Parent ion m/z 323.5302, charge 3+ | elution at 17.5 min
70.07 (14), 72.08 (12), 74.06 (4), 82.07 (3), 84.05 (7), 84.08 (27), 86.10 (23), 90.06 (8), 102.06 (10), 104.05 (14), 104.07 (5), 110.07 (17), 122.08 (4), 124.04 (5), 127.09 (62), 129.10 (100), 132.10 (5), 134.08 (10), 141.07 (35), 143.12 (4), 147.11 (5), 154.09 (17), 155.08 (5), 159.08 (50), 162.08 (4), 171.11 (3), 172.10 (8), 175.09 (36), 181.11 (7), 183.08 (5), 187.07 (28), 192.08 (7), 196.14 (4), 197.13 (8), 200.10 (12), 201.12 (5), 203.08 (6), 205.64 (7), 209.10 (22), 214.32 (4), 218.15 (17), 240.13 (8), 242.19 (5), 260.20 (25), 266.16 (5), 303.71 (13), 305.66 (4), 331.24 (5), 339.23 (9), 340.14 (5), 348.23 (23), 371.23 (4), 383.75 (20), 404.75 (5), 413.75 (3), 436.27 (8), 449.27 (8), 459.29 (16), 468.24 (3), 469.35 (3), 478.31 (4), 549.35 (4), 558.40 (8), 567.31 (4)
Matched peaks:
90.06  y1
218.15  y2
331.24  y3
558.40  y5
348.23  y6++
383.75  y7++
449.27  y8++
203.08  b2
201.12  y2-NH3
175.09  a2
340.14  int. MAH
436.27  int. AHKV
468.24  int. MAHK
469.35  int. KVIK
478.31  int. HKVI
72.08  V immonium
84.08  K-NH3 immonium
86.10  L/I immonium
104.05  M immonium
110.07  H immonium
First choice: AMAHKVIKA, 98%
Modifications: none
Calculated monoisotopic mass: 967.5637 Da
Precursor error: +5.2 ppm
Explained intensity: 31%
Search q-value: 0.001
Source protein: Exonuclease 1 (EXO1, Q9UQ84)
Neutral mass: 967.569 Da
Residues the ladder does not order: K5-V6

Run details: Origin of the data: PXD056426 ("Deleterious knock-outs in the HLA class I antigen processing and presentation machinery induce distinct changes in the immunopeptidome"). The specimen is from Homo sapiens. Sample conditions: strain: HAP1; material: cultured cells; extract: HLA class I immunopeptides (W6/32 immunoprecipitation). No protease was added before measurement. Spectra were recorded on Q Exactive HF using HCD fragmentation.